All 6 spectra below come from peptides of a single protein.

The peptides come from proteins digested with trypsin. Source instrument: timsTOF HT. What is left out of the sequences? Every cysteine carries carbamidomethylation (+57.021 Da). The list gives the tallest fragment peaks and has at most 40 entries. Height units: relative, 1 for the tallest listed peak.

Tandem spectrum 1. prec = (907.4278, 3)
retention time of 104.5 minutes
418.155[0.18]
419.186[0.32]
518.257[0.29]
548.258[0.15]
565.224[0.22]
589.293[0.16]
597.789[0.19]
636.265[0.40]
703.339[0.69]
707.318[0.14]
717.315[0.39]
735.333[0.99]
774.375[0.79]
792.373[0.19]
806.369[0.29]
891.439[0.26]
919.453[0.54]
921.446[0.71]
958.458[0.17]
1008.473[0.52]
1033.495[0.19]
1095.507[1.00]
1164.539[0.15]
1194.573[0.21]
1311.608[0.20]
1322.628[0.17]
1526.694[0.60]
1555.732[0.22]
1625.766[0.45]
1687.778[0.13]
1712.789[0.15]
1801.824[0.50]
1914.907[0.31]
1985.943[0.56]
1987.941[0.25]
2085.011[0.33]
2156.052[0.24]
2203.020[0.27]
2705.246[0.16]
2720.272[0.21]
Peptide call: STNDFAVAINMFSGAVSSFANAVDER 0.99
Fragment ions: 418.16 = b4+; 419.19 = y3+; 518.26 = y4+; 548.26 = y10++; 565.22 = b5+; 589.29 = y5+; 597.79 = y11++; 636.27 = b6+; 703.34 = y6+; 717.32 = b7-H2O+; 735.33 = b7+; 774.38 = y7+; 806.37 = b8+; 919.45 = b9+; 921.45 = y8+; 1008.47 = y9+; 1033.50 = b10+; 1095.51 = y10+; 1164.54 = b11+; 1194.57 = y11+; 1311.61 = b12+; 1322.63 = y13+; 1526.69 = b15+; 1625.77 = b16+; 1687.78 = y16+; 1712.79 = b17+; 1801.82 = y17+; 1914.91 = y18+; 1985.94 = y19+; 2085.01 = y20+; 2156.05 = y21+; 2203.02 = b22+; 2720.27 = parent+

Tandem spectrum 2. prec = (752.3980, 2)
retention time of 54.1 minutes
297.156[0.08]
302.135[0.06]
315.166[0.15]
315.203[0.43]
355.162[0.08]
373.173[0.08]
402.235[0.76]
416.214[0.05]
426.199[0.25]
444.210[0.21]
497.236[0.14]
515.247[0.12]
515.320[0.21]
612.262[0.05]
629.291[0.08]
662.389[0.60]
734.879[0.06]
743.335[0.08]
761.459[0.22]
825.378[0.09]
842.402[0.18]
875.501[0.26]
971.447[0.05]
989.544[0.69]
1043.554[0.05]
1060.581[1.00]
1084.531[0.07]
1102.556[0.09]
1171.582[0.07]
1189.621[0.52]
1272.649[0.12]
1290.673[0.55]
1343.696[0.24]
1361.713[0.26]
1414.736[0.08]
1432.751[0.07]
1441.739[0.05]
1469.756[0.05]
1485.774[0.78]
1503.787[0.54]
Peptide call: AAATEANNVFLSPAK 0.99
Fragment ions: 297.16 = b4-H2O+; 302.14 = internal ATE; 315.17 = b4+; 315.20 = y3+; 373.17 = internal AATE; 402.24 = y4+; 416.21 = a5+; 426.20 = b5-H2O+; 444.21 = b5+; 497.24 = b6-H2O+; 515.25 = b6+; 515.32 = y5+; 612.26 = b7-NH3+; 629.29 = b7+; 662.39 = y6+; 743.34 = b8+; 761.46 = y7+; 825.38 = b9-NH3+; 842.40 = b9+; 875.50 = y8+; 989.54 = y9+; 1043.55 = y10-NH3+; 1060.58 = y10+; 1102.56 = b11+; 1171.58 = b12-H2O+; 1189.62 = y11+; 1290.67 = y12+; 1343.70 = y13-H2O+; 1361.71 = y13+; 1414.74 = y14-H2O+; 1432.75 = y14+; 1503.79 = parent+

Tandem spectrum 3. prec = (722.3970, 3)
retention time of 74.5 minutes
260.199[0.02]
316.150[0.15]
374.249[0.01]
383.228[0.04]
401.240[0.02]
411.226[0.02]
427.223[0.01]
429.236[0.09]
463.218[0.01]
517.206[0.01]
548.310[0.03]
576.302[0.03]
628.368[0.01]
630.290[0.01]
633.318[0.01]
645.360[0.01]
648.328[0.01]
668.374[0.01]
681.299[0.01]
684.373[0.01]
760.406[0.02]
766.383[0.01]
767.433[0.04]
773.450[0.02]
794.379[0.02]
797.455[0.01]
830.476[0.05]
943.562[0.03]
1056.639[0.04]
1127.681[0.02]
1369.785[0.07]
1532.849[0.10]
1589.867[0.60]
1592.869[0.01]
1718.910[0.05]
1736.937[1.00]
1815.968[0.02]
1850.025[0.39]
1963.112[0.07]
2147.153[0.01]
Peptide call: SDLLFGYNQAILGKQQEIK 0.99
Fragment ions: 260.20 = y2+; 316.15 = b3+; 401.24 = a4+; 411.23 = b4-H2O+; 429.24 = b4+; 548.31 = a5+; 576.30 = b5+; 628.37 = y11++; 633.32 = b6+; 645.36 = y5+; 773.45 = y6+; 830.48 = y7+; 943.56 = y8+; 1056.64 = y9+; 1127.68 = y10+; 1369.79 = y12+; 1532.85 = y13+; 1589.87 = y14+; 1718.91 = y15-H2O+; 1736.94 = y15+; 1850.03 = y16+; 1963.11 = y17+

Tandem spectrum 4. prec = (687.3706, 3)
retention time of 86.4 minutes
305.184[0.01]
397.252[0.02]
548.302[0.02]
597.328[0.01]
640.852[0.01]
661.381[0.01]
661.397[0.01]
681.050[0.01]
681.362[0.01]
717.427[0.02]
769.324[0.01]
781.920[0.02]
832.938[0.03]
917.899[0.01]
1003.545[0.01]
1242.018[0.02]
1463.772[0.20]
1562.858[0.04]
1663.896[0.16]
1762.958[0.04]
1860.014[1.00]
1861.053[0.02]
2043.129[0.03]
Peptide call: AEPVTVPSYINDIIKDASK 0.99
Fragment ions: 305.18 = y3+; 548.30 = y5+; 597.33 = b6+; 661.38 = y6+; 681.36 = parent-H2O+++; 781.92 = y14++; 1003.55 = y9+; 1463.77 = y13+; 1562.86 = y14+; 1663.90 = y15+; 1762.96 = y16+; 1860.01 = y17+

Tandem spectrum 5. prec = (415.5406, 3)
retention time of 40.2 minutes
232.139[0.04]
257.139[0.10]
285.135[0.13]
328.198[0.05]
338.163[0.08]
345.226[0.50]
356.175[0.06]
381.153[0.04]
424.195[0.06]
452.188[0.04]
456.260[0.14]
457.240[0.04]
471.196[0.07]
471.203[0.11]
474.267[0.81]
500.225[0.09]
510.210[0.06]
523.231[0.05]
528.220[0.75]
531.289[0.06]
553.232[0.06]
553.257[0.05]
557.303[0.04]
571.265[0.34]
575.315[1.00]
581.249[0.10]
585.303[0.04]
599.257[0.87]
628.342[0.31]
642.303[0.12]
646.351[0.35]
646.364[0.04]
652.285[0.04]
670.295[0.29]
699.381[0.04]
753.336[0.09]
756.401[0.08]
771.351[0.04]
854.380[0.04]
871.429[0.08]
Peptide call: HFADGAATELGR 0.99
Fragment ions: 232.14 = y2+; 257.14 = a2+; 285.14 = b2+; 328.20 = y3-NH3+; 338.16 = b3-H2O+; 345.23 = y3+; 356.18 = b3+; 456.26 = y4-H2O+; 457.24 = y4-NH3+; 471.20 = b4+; 474.27 = y4+; 500.23 = a5+; 510.21 = b5-H2O+; 528.22 = b5+; 557.30 = y5-H2O+; 571.27 = a6+; 575.32 = y5+; 581.25 = b6-H2O+; 599.26 = b6+; 628.34 = y6-H2O+; 642.30 = a7+; 646.35 = y6+; 652.29 = b7-H2O+; 670.30 = b7+; 699.38 = y7-H2O+; 753.34 = b8-H2O+; 756.40 = y8-H2O+; 871.43 = y9-H2O+

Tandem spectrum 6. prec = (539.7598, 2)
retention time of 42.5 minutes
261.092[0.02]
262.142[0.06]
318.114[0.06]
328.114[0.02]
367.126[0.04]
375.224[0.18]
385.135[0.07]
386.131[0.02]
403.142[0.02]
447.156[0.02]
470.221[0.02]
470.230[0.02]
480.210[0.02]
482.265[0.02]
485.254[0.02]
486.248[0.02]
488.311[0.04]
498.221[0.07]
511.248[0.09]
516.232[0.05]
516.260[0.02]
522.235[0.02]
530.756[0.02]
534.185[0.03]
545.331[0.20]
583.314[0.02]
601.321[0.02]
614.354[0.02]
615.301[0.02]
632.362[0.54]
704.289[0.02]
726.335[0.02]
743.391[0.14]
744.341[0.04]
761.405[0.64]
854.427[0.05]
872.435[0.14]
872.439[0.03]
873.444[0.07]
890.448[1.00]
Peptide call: GMEESGLIDK 0.99
Fragment ions: 261.09 = internal ME; 262.14 = y2+; 318.11 = b3+; 375.22 = y3+; 447.16 = b4+; 488.31 = y4+; 511.25 = y9++; 530.76 = parent-H2O++; 534.19 = b5+; 545.33 = y5+; 614.35 = y6-H2O+; 632.36 = y6+; 704.29 = b7+; 743.39 = y7-H2O+; 761.41 = y7+; 872.44 = y8-H2O+; 873.44 = y8-H2O+ 13C; 890.45 = y8+

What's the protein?
Internal (Core) protein (A0A6M4B765, Pseudomonas phage).

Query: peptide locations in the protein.
HFADGAATELGR (46-57), GMEESGLIDK (339-348), STNDFAVAINMFSGAVSSFANAVDER (387-412), AEPVTVPSYINDIIKDASK (478-496), SDLLFGYNQAILGKQQEIK (740-758), AAATEANNVFLSPAK (759-773).

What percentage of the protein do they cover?
Sequence coverage is 12% (101 of 858 residues).